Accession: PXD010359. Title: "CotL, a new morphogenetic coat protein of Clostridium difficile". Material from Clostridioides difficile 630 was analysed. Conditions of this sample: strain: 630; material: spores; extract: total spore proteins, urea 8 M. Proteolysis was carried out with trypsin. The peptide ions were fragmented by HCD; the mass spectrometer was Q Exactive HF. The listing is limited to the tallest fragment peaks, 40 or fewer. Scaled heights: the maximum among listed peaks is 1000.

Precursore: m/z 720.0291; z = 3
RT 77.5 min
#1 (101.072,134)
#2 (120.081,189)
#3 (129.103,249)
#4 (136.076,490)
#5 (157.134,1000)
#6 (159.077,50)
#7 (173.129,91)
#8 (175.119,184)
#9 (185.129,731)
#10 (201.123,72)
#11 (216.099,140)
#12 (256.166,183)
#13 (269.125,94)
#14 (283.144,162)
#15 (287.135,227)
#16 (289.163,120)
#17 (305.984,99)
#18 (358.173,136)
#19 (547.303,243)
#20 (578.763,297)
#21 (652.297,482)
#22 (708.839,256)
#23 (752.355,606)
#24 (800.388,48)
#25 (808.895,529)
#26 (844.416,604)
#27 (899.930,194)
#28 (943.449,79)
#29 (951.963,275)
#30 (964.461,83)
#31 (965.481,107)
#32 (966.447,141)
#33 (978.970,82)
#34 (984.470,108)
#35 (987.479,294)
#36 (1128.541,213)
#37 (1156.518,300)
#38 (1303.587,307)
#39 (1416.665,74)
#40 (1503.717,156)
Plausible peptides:
1) ALASQALSIFGDH[Carbamidomethyl]QDVMAAR (confidence 65%)
2) ALASQALSIFGDHQD[Carbamidomethyl]VMAAR (confidence 5%)
3) none of these (confidence 30%)
Peak annotations under the best match: 175.12 is y1, 547.30 is y5, 984.47 is y8, 1156.52 is y10, 578.76 is y10++, 1303.59 is y11, 652.30 is y11++, 1416.67 is y12, 708.84 is y12++, 752.36 is y13++, 808.90 is y14++, 844.42 is y15++, 951.96 is y17++, 987.48 is y18++, 185.13 is b2, 256.17 is b3, 800.39 is y14-NH3++, 899.93 is y16-NH3++, 943.45 is y17-NH3++, 978.97 is y18-NH3++, 157.13 is a2, 159.08 is AS internal, 173.13 is LS-CO internal, 201.12 is LS internal, 216.10 is SQ internal, 269.13 is ASQ-H2O internal, 287.14 is ASQ internal, 358.17 is ASQA internal, 101.07 is imm(Q), 120.08 is imm(F)